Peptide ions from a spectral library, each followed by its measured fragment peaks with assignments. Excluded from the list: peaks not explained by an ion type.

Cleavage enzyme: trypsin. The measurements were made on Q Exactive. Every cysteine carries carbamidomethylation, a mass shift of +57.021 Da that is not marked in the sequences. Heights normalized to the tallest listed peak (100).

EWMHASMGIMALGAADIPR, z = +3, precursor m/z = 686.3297
159.091 (6.4) Imm-W
175.119 (17.6) y1
209.103 (5.4) internal-HA
255.145 (8.9) y2-NH3
272.171 (7.3) y2
385.257 (38.8) y3
571.318 (15.2) y5
642.356 (10.7) y6
699.377 (100.0) y7
812.465 (14.8) y8
883.500 (15.1) y9
930.355 (28.5) b8
1043.442 (55.5) b9
1174.480 (9.1) b10
Confidence in the match: high, 99%

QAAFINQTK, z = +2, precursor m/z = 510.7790
74.061 (8.3) Imm-T
84.045 (13.2) Imm-Q-NH3
84.082 (21.9) Imm-K-NH3
86.097 (64.7) Imm-L/I
101.072 (19.5) a1
120.081 (100.0) Imm-F
129.102 (26.8) y1-H2O
130.086 (10.2) y1-NH3
147.113 (18.1) y1
172.108 (15.4) a2
182.093 (22.0) b2-H2O
183.077 (9.2) b2-NH3
191.118 (11.8) internal-AF-CO
219.113 (7.0) internal-AF
228.135 (5.3) internal-IN
230.150 (5.1) y2-H2O
243.109 (11.7) internal-NQ
248.161 (16.8) y2
253.130 (10.2) b3-H2O
254.114 (6.9) b3-NH3
358.209 (7.3) y3-H2O
359.192 (13.1) y3-NH3
376.220 (7.4) y3
400.198 (20.2) b4-H2O
473.236 (16.2) y4-NH3
490.262 (49.0) y4
513.282 (13.7) b5-H2O
586.322 (6.4) y5-NH3
603.346 (50.6) y5
627.325 (16.2) b6-H2O
750.414 (24.5) y6
755.385 (8.9) b7-H2O
821.453 (22.6) y7
Confidence in the match: high, 99%